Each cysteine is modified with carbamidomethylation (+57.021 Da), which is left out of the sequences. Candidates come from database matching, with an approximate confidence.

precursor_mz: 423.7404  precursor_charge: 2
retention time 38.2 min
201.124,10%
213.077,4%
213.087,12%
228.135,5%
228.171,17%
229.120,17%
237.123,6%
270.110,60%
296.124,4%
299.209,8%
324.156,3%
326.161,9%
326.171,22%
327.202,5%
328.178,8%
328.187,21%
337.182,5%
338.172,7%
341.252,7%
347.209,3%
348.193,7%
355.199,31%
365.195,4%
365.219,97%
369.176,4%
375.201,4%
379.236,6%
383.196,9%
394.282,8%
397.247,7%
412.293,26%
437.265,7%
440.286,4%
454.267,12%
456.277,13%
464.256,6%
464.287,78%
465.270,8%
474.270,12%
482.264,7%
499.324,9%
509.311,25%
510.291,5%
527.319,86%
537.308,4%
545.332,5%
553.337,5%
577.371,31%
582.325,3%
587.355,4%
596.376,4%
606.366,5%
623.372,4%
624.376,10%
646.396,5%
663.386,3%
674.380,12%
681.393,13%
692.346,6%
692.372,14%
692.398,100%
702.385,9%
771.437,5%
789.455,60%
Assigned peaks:
y2+: 237.123
y3+: 365.219
y4+: 464.287
y5+: 577.371
y6+: 692.398
y7+: 789.455
b3+: 270.110
b4+: 383.196
b5+: 482.264
b7+: 681.393
y3-H2O+: 347.209
y3-NH3+: 348.193
y7-H2O+: 771.437
b5-H2O+: 464.256
b7-H2O+: 663.386
a4+: 355.199
a5+: 454.267
int(DI-CO): 201.124
int(PD): 213.087
int(VK): 228.171
int(DI): 229.120
int(VKA): 299.209
int(PDI): 326.171
int(DIV): 328.187
int(IVK): 341.252
int(IVKA): 412.293
int(PDIVK): 553.337
int(PDIVKA): 624.376
First choice: GPDIVKAF
Estimated confidence: 99%
Modifications: none
Cleavages seen: 7 of 7
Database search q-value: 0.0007
Order not shown by the fragments: none

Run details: The sample material stems from Arabidopsis thaliana. Proteolysis: chymotrypsin.